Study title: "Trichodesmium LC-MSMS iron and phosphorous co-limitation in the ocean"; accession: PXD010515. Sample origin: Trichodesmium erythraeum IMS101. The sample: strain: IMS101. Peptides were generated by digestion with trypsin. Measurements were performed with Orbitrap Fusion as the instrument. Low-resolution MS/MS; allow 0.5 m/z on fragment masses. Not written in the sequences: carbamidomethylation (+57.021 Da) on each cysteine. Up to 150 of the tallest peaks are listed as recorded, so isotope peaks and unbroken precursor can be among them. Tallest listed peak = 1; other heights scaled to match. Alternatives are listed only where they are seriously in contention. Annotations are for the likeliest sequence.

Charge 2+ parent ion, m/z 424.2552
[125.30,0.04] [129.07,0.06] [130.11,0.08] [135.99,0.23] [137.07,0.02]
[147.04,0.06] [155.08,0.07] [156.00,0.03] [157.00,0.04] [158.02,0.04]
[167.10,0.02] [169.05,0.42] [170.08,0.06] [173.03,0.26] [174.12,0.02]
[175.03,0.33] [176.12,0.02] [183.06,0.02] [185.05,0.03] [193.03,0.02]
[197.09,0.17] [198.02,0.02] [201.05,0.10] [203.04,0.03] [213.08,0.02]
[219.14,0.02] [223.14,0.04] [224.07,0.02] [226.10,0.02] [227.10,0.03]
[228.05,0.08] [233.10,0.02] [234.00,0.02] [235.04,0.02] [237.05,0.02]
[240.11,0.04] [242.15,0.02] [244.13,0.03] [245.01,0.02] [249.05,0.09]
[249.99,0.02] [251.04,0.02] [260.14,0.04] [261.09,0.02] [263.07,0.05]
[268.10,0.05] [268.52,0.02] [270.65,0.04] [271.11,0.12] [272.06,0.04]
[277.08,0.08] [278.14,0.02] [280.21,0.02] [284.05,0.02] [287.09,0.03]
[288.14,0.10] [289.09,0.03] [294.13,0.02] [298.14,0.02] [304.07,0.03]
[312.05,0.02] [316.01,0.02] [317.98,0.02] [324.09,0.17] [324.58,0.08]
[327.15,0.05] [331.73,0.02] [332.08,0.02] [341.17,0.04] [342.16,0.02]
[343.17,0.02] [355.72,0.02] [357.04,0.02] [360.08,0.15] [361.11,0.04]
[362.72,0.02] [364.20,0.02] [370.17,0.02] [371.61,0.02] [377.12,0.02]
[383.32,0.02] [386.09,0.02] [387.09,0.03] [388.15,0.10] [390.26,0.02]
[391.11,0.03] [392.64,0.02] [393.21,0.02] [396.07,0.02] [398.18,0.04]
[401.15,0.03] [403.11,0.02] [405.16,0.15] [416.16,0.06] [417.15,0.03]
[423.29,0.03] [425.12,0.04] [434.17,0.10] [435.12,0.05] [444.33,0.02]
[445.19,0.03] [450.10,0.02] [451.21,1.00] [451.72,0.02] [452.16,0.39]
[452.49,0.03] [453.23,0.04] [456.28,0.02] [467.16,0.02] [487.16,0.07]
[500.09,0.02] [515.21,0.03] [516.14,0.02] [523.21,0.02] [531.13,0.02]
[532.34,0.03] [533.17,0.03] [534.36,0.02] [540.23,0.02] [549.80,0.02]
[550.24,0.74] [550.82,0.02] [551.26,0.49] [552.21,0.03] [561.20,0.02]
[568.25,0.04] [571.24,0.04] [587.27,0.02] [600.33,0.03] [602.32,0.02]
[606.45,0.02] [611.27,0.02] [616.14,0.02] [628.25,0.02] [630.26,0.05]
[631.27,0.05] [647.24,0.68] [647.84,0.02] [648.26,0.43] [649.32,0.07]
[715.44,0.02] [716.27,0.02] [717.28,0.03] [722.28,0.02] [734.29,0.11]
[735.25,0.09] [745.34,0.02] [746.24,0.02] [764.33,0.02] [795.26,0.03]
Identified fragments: y1 +R (175.03), y2 +L (288.14), y3 +Y (451.21), y4 +V (550.24), y5 +P (647.24), y5(2+) (324.09), y6 +S (734.29), b2 +LS (201.05), b3 +P (298.14), y1-H2O (157.00), y2-NH3 (271.11), y3-NH3 (434.17), y5-NH3 (630.26), y6-NH3 (717.28), b2-H2O (183.06), a2 (173.03), imm(Y) (135.99)
Match: LSPVYLR (confident, 99%)
Theoretical neutral mass: 846.4963 Da | Mass error: -0.6 ppm | Share of listed intensity explained: 41% | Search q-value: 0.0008 | Source protein: DUF4351 domain-containing protein (Tery_3289, Q10ZC5) | Position in protein: 224-230 | Species: Trichodesmium erythraeum | Observed mass: 846.496 Da